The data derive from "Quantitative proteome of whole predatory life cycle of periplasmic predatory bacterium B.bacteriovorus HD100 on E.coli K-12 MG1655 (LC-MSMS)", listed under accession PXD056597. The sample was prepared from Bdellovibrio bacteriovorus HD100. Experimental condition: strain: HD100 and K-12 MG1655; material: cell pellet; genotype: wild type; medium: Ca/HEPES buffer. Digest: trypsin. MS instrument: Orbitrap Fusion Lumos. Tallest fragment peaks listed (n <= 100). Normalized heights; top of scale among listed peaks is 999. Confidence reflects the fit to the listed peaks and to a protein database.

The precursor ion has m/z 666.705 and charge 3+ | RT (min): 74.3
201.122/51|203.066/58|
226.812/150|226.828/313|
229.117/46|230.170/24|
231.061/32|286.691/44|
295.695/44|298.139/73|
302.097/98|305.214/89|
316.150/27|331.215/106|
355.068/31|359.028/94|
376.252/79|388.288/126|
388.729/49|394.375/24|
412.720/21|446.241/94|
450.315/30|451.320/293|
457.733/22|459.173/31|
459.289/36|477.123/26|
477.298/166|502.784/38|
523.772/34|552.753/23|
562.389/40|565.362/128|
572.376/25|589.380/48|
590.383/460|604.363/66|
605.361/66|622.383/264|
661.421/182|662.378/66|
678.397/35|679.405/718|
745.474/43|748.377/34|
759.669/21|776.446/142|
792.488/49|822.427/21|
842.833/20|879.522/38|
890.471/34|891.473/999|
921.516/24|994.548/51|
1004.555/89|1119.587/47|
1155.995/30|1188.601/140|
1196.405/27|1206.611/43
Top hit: (+304.21)-ATLADDIDSLGGNK(+304.21) - 99%
Theoretical neutral mass: 1997.0926 Da; Share of listed intensity explained: 73%; Cleavages seen: 13 of 13; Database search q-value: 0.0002; Organism: Bdellovibrio bacteriovorus; Measured neutral mass: 1997.093 Da
Marked peaks: 451.32 y1, 565.36 y2, 622.38 y3, 679.41 y4, 792.49 y5, 879.52 y6, 994.55 y7, 376.25 b1, 477.30 b2, 590.38 b3, 661.42 b4, 776.45 b5, 891.47 b6, 1004.56 b7, 1119.59 b8, 1206.61 b9, 605.36 y3-NH3, 662.38 y4-NH3, 459.29 b2-H2O, 572.38 b3-H2O, 1188.60 b9-H2O, 562.39 a3, 201.12 int(SL), 203.07 int(DS), 229.12 int(DI), 231.06 int(DD), 298.14 int(IDS-H2O), 302.10 int(ADD), 316.15 int(IDS), 459.17 int(DDID), 305.21 intact tag